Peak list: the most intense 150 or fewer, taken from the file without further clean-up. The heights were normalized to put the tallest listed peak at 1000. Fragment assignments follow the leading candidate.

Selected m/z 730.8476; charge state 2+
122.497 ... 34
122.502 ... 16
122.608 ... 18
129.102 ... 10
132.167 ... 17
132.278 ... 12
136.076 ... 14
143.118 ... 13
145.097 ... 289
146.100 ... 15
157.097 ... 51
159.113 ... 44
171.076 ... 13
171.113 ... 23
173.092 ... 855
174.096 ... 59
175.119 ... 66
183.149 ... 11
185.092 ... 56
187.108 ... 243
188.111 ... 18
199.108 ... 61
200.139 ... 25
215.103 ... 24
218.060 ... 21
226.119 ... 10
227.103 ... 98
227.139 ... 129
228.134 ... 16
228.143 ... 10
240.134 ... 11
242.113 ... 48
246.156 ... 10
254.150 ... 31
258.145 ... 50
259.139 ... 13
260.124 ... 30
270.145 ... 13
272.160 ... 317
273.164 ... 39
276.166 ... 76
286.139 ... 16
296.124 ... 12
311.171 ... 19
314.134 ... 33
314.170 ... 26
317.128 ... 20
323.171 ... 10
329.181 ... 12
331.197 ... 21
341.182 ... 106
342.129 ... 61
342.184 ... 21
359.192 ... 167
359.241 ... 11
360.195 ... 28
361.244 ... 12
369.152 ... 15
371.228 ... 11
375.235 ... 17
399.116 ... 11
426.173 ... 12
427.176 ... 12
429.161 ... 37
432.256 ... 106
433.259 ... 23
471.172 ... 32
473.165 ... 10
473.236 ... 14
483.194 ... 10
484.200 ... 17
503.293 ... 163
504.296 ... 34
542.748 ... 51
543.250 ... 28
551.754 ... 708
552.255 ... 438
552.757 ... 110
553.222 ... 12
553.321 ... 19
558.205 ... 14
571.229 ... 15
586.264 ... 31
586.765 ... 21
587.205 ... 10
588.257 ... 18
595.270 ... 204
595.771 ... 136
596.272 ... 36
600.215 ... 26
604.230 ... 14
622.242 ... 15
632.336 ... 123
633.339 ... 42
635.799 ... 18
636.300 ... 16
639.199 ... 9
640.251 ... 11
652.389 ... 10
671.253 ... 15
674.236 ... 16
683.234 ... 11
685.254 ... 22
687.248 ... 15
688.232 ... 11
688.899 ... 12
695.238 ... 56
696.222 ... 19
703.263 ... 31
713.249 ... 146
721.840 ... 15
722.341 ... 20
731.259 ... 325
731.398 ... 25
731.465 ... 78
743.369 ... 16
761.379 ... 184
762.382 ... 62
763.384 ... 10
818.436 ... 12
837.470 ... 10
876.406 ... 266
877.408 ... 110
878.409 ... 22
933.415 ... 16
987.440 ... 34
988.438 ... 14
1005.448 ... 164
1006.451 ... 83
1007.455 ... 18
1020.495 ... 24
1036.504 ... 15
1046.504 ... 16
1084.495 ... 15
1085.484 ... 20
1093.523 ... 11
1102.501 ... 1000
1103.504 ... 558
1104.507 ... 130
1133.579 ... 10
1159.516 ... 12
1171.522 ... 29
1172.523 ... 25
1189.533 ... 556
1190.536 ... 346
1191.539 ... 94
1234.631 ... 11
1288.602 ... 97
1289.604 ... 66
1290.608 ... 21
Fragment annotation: 175.119 = y1 +R; 276.166 = y2 +T; 375.235 = y3 +V; 432.256 = y4 +G; 503.293 = y5 +A; 632.336 = y6 +E; 761.379 = y7 +E; 876.406 = y8 +D; 1005.448 = y9 +E; 1102.501 = y10 +P; 551.754 = y10^2; 1189.533 = y11 +S; 595.270 = y11^2; 1288.602 = y12 +V; 173.092 = b2 +TA; 272.160 = b3 +V; 359.192 = b4 +S; 259.139 = y2-NH3; 743.369 = y7-H2O; 987.440 = y9-H2O; 1084.495 = y10-H2O; 542.748 = y10-H2O^2; 1171.522 = y11-H2O; 586.264 = y11-H2O^2; 635.799 = y12-H2O^2; 254.150 = b3-H2O; 341.182 = b4-H2O; 145.097 = a2; 331.197 = a4; 721.840 = parent-H2O^2; 129.102 = GV-CO internal; 143.118 = AV-CO internal; 157.097 = GV internal; 159.113 = VS-CO internal; 171.113 = AV internal; 185.092 = SP internal; 187.108 = VS internal; 199.108 = PE-CO internal; 227.103 = PE internal; 228.134 = AGV internal; 240.134 = AVS-H2O internal; 258.145 = AVS internal; 296.124 = SPE-H2O internal; 314.134 = SPE internal; 329.181 = AGVT internal; 342.129 = PED internal; 429.161 = SPED internal; 471.172 = PEDE internal; 600.215 = PEDEE internal; 671.253 = PEDEEA internal; 146.100 = a2 M+1; 174.096 = b2 M+1; 188.111 = VS internal M+1; 273.164 = b3 M+1; 342.184 = b4-H2O M+1; 360.195 = b4 M+1; 433.259 = y4 M+1; 504.296 = y5 M+1; 543.250 = y10-H2O^2 M+1; 552.255 = y10^2 M+1; 552.757 = y10^2 M+2; 586.765 = y11-H2O^2 M+1; 595.771 = y11^2 M+1; 596.272 = y11^2 M+2; 633.339 = y6 M+1; 636.300 = y12-H2O^2 M+1; 722.341 = parent-H2O^2 M+1; 762.382 = y7 M+1; 763.384 = y7 M+2; 877.408 = y8 M+1; 878.409 = y8 M+2; 988.438 = y9-H2O M+1; 1006.451 = y9 M+1; 1007.455 = y9 M+2; 1103.504 = y10 M+1; 1104.507 = y10 M+2; 1172.523 = y11-H2O M+1; 1190.536 = y11 M+1; 1191.539 = y11 M+2; 1289.604 = y12 M+1; 1290.608 = y12 M+2
Best candidate: TAVSPEDEEAGVTR [near certain, 99%]
Modifications: none; Chemical formula: C59H97N17O26; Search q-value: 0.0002; Neutral mass: 1459.681 Da

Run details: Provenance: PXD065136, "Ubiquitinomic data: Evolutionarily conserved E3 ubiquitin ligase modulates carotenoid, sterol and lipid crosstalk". Organism: Phaffia rhodozyma. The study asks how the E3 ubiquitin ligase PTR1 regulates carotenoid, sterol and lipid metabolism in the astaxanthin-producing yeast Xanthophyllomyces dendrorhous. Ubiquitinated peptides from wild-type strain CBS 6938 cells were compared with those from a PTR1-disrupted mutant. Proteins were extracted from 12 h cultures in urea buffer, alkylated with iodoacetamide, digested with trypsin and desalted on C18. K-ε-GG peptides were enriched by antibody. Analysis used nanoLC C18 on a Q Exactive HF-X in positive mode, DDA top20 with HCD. Sample details: strain: CBS 6938; genotype: wild type; material: cells; time: 12 h culture; extract: K-ε-GG ubiquitin remnant peptide enrichment. Digestion was done with trypsin. These are HCD spectra acquired on Q Exactive HF-X.